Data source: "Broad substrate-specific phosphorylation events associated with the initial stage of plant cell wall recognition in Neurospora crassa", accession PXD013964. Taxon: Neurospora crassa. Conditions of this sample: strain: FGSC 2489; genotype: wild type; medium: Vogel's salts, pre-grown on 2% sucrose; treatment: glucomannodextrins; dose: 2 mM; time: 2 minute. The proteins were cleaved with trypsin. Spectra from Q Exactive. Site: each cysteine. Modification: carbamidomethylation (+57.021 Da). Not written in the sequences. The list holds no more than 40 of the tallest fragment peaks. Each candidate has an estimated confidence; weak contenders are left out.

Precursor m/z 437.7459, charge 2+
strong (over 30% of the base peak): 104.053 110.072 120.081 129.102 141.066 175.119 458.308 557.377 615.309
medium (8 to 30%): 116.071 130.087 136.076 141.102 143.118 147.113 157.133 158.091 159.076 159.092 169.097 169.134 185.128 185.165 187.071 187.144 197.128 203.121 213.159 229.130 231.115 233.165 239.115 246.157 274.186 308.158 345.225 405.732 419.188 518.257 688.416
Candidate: ADMVLVAR (near certain)
Formula: C37H67N11O11S | Error: +3.5 ppm | Explained intensity: 47% | Protein match: NADPH dehydrogenase (mig-2, Q7SF03)
Identified fragments: 175.12 is y1 | 246.16 is y2 | 345.23 is y3 | 458.31 is y4 | 557.38 is y5 | 688.42 is y6 | 187.07 is b2 | 158.09 is y1-NH3 | 229.13 is y2-NH3 | 159.08 is a2 | 185.17 is VL-CO internal | 203.12 is MV-CO internal | 213.16 is VL internal | 231.12 is MV internal | 104.05 is imm. M